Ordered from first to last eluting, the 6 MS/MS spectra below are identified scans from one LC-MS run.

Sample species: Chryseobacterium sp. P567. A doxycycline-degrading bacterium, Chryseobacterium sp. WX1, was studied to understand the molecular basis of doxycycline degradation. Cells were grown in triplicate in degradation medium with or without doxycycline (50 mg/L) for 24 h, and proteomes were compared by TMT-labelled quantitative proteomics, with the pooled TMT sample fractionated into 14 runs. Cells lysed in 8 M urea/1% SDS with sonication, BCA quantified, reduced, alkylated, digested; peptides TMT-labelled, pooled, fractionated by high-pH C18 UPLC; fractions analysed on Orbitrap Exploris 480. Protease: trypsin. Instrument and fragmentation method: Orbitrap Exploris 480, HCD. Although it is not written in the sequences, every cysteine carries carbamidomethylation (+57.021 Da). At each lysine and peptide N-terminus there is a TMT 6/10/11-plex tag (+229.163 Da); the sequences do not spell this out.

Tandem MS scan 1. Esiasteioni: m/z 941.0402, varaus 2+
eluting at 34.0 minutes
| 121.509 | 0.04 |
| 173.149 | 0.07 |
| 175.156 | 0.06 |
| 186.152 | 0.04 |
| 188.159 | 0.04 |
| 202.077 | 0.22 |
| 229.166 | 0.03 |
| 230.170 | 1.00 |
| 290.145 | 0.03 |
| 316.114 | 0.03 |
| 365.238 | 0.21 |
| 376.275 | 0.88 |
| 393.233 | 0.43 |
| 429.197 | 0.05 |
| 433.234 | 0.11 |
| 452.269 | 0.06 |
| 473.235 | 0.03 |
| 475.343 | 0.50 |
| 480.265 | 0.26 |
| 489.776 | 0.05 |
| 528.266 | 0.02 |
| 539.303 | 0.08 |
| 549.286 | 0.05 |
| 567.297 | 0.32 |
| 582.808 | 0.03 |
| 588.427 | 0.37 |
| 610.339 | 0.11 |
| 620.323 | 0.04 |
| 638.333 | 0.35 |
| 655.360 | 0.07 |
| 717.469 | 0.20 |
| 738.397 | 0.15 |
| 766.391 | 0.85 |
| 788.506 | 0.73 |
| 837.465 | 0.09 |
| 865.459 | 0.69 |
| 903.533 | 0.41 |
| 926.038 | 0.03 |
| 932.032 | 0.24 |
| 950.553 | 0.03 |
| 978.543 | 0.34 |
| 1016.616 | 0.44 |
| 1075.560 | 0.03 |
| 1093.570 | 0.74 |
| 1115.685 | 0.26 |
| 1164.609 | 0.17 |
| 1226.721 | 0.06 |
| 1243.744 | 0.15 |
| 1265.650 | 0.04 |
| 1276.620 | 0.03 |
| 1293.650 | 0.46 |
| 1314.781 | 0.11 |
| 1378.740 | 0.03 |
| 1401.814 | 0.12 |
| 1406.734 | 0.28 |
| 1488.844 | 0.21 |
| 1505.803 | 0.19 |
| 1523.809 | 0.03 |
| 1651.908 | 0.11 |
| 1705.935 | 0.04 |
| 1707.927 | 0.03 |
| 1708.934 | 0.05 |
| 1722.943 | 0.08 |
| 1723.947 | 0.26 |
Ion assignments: 376.275 = y1 +K, 475.343 = y2 +V, 588.427 = y3 +I, 717.469 = y4 +E, 788.506 = y5 +A, 903.533 = y6 +D, 452.269 = y6^2+, 1016.616 = y7 +I, 1115.685 = y8 +V, 1243.744 = y9 +Q, 1401.814 = y11 +GT, 1488.844 = y12 +S, 393.233 = b1 +Y, 480.265 = b2 +S, 638.333 = b4 +GT, 766.391 = b5 +Q, 865.459 = b6 +V, 978.543 = b7 +I, 1093.570 = b8 +D, 1164.609 = b9 +A, 1293.650 = b10 +E, 1406.734 = b11 +I, 1505.803 = b12 +V, 1226.721 = y9-NH3, 620.323 = b4-H2O, 1075.560 = b8-H2O, 1276.620 = b10-NH3, 365.238 = a1, 610.339 = a4, 738.397 = a5, 837.465 = a6, 950.553 = a7, 1265.650 = a10, 1378.740 = a11, 932.032 = parent-H2O^2+, 316.114 = int(DAE), 429.197 = int(IDAE), 230.170 = cleaved tag
ID: YSGTQVIDAEIVK, high
PTMs: only the fixed ones; Theoretical neutral mass: 1880.0661 Da

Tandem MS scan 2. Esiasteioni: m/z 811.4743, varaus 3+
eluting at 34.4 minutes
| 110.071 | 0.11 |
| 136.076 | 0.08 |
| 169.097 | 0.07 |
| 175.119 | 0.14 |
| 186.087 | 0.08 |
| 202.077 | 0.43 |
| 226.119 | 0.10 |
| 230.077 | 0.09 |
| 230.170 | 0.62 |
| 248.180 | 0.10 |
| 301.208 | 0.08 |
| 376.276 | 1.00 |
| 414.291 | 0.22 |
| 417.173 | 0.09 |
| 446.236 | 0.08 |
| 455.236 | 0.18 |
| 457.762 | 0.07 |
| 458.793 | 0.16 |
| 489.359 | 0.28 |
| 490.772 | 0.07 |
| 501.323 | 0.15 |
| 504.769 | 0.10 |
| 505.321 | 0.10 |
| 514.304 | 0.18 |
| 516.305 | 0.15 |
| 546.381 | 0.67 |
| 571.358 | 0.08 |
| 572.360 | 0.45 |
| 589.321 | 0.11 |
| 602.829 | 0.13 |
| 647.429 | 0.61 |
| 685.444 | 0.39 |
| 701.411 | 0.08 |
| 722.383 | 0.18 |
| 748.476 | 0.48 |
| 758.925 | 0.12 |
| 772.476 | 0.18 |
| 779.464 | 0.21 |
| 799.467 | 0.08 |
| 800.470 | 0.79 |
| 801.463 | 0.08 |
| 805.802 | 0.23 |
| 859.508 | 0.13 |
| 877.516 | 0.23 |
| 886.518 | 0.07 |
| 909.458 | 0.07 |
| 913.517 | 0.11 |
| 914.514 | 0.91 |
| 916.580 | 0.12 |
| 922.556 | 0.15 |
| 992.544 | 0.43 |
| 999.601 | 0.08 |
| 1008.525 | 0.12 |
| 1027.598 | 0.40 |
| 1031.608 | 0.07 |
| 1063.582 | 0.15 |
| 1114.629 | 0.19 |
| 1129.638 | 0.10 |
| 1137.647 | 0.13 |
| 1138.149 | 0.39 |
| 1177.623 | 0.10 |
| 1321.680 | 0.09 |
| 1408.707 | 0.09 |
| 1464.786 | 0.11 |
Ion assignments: 175.119 = y1 +R, 446.236 = y4 +PSS, 916.580 = y6 +IK, 458.793 = y6^2+, 1031.608 = y7 +D, 516.305 = y7^2+, 922.556 = y12^2+, 589.321 = b3 +MID, 701.411 = b8^2+, 758.925 = b9^2+ +D, 1027.598 = y14-H2O^2+, 805.802 = parent-NH3^3+, 230.170 = cleaved tag
ID: MIDKLNIDDIKPSSR, fairly high
PTMs: only the fixed ones; Theoretical neutral mass: 2431.4077 Da

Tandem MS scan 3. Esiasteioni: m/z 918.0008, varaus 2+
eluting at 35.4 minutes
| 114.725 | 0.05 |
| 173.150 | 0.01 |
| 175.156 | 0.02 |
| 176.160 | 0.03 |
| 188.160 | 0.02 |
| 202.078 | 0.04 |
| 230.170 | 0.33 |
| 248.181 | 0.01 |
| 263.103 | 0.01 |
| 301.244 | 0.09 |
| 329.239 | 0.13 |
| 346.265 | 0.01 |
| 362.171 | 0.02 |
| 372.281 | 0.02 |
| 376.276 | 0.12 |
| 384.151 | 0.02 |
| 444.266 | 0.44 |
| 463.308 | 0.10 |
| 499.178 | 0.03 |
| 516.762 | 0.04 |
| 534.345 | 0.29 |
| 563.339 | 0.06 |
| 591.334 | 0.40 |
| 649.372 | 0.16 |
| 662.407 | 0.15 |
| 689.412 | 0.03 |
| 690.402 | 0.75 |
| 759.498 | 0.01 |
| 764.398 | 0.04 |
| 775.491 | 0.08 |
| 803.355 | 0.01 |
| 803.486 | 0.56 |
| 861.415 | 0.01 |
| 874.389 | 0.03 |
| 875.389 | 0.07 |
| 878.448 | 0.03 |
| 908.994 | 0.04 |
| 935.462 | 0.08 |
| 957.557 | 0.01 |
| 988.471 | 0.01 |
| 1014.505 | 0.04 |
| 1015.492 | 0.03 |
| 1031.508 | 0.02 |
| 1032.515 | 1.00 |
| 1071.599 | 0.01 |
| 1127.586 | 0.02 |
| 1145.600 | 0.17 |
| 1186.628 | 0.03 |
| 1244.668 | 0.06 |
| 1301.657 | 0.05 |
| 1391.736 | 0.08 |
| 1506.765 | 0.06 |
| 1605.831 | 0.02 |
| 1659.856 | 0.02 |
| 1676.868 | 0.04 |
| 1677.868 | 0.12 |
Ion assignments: 376.276 = y1 +K, 463.308 = y2 +S, 534.345 = y3 +A, 649.372 = y4 +D, 764.398 = y5 +D, 878.448 = y6 +N, 935.462 = y7 +G, 1032.515 = y8 +P, 516.762 = y8^2+, 1145.600 = y9 +I, 1244.668 = y10 +V, 1391.736 = y11 +F, 1506.765 = y12 +D, 329.239 = b1 +V, 444.266 = b2 +D, 591.334 = b3 +F, 690.402 = b4 +V, 803.486 = b5 +I, 957.557 = b7 +PG, 1071.599 = b8 +N, 1186.628 = b9 +D, 1301.657 = b10 +D, 861.415 = y6-NH3, 1014.505 = y8-H2O, 1015.492 = y8-NH3, 1127.586 = y9-H2O, 301.244 = a1, 563.339 = a3, 662.407 = a4, 775.491 = a5, 908.994 = parent-H2O^2+, 263.103 = int(DF), 362.171 = int(DFV), 384.151 = int(PGND), 499.178 = int(PGNDD), 230.170 = cleaved tag
ID: VDFVIPGNDDASK, high
PTMs: only the fixed ones; Theoretical neutral mass: 1833.9878 Da

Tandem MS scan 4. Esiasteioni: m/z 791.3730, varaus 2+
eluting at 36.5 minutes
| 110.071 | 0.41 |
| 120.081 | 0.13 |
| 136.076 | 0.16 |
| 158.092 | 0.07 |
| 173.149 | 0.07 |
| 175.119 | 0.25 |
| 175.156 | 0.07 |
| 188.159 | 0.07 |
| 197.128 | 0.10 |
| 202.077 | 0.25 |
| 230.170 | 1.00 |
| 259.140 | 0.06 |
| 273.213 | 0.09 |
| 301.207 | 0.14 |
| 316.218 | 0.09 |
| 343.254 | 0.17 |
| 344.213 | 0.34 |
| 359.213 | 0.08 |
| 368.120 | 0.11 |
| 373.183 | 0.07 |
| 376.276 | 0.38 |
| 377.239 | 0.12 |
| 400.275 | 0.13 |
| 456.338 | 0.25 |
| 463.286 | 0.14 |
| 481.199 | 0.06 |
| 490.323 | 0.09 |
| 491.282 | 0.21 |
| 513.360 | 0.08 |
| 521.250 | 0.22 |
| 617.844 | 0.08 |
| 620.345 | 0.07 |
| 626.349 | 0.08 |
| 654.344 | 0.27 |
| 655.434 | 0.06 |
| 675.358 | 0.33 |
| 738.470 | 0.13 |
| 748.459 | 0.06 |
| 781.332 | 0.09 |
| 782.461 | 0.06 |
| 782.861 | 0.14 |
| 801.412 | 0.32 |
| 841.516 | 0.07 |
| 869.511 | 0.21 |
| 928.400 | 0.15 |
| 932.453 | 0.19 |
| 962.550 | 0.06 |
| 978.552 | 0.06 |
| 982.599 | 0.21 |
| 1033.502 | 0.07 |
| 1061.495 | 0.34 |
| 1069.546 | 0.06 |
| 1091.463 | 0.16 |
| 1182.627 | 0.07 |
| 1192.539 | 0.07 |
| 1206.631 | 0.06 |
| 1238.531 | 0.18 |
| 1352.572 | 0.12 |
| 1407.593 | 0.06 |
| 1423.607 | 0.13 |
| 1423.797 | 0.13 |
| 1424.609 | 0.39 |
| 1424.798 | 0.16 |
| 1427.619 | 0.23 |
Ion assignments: 175.119 = y1 +R, 521.250 = y4 +MNT, 781.332 = y6 +ME, 928.400 = y7 +F, 1091.463 = y8 +Y, 1238.531 = y9 +F, 344.213 = b1 +N, 491.282 = b2 +F, 654.344 = b3 +Y, 801.412 = b4 +F, 932.453 = b5 +M, 1061.495 = b6 +E, 1192.539 = b7 +M, 158.092 = y1-NH3, 259.140 = y2-NH3, 373.183 = y3-NH3, 316.218 = a1, 463.286 = a2, 626.349 = a3, 1033.502 = a6, 782.861 = parent-NH3^2+, 120.081 = imm. F, 136.076 = imm. Y, 230.170 = cleaved tag
ID: NFYFMEMNTR, high
PTMs: only the fixed ones; Theoretical neutral mass: 1580.7319 Da

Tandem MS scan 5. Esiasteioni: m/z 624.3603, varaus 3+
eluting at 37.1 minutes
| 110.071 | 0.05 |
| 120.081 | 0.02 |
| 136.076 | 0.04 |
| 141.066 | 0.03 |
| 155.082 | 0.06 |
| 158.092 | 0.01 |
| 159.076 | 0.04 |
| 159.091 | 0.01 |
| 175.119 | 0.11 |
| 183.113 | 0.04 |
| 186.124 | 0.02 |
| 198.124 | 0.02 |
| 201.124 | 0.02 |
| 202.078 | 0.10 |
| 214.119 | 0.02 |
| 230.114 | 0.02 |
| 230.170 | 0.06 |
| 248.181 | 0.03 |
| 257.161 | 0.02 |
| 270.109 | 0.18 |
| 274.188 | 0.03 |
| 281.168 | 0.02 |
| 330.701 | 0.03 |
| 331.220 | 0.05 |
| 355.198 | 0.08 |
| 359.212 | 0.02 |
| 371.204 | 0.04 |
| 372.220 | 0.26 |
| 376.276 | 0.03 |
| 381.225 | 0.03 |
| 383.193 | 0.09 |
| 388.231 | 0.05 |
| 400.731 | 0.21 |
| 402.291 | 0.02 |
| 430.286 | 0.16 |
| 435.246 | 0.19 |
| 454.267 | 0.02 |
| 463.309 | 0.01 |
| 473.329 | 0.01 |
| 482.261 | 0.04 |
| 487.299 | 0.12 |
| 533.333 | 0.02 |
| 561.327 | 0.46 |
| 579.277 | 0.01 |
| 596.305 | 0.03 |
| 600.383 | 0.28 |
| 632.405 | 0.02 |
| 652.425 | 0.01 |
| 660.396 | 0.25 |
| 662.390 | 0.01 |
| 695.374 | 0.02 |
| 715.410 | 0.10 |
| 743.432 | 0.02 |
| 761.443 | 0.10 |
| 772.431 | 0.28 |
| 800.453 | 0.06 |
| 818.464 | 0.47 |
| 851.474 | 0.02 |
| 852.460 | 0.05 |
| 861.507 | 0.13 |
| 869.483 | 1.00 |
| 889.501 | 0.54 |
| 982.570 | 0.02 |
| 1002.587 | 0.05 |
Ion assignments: 175.119 = y1 +R, 274.188 = y2 +V, 388.231 = y3 +N, 487.299 = y4 +V, 600.383 = y5 +I, 715.410 = y6 +D, 772.431 = y7 +G, 869.483 = y8 +P, 435.246 = y8^2+, 982.570 = y9 +I, 331.220 = b1 +T, 430.286 = b2 +V, 561.327 = b3 +M, 660.396 = b4 +V, 761.443 = b5 +T, 818.464 = b6 +G, 889.501 = b7 +A, 1002.587 = b8 +I, 158.092 = y1-NH3, 257.161 = y2-NH3, 371.204 = y3-NH3, 851.474 = y8-H2O, 852.460 = y8-NH3, 743.432 = b5-H2O, 800.453 = b6-H2O, 402.291 = a2, 533.333 = a3, 861.507 = a7, 141.066 = int(TG-H2O), 155.082 = int(PG), 159.076 = int(TG), 183.113 = int(VT-H2O), 186.124 = int(VN-CO), 201.124 = int(VT), 214.119 = int(VN), 230.114 = int(TGA), 270.109 = int(PGD), 383.193 = int(IPGD), 482.261 = int(PGDIV), 596.305 = int(PGDIVN), 230.170 = cleaved tag
ID: TVMVTGAIPGDIVNVR, high
PTMs: only the fixed ones; Theoretical neutral mass: 1870.0549 Da

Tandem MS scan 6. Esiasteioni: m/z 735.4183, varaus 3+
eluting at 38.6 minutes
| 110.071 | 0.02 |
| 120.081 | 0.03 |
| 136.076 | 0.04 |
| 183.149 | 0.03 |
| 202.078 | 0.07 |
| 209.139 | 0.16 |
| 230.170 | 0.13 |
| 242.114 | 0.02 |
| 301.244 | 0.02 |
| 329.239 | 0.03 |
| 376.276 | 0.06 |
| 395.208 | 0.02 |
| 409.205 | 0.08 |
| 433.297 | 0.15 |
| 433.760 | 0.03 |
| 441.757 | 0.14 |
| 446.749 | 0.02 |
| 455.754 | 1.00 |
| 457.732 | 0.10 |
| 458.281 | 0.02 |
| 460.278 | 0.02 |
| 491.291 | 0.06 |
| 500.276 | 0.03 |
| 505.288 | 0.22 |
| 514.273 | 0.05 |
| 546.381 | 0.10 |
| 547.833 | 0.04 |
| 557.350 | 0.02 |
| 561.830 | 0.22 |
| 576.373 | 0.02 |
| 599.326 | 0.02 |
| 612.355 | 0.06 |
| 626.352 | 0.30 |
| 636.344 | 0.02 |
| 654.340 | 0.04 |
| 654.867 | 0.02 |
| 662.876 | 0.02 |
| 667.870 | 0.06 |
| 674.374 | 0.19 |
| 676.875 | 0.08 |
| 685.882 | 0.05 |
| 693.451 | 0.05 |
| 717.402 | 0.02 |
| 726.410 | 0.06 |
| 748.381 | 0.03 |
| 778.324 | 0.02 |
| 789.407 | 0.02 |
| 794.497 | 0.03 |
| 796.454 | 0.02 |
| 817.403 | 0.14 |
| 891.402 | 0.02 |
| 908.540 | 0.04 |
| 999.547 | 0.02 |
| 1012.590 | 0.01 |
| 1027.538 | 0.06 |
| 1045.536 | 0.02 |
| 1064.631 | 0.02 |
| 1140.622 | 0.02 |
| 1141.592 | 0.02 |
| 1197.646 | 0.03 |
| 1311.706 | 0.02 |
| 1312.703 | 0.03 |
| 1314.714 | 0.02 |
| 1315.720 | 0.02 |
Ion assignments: 376.276 = y1 +K, 433.297 = y2 +G, 546.381 = y3 +L, 693.451 = y4 +F, 794.497 = y5 +T, 908.540 = y6 +N, 1064.631 = y8 +GV, 654.340 = b4, 817.403 = b5 +Y, 409.205 = b5^2+, 457.732 = b6^2+ +P, 1027.538 = b7 +I, 514.273 = b7^2+, 1140.622 = b8 +I, 1197.646 = b9 +G, 599.326 = b9^2+, 789.407 = a5, 999.547 = a7, 110.071 = imm. H, 120.081 = imm. F, 136.076 = imm. Y, 230.170 = cleaved tag
ID: HTGEYPIIGVNTFLGK, high
PTMs: only the fixed ones; Theoretical neutral mass: 2203.2407 Da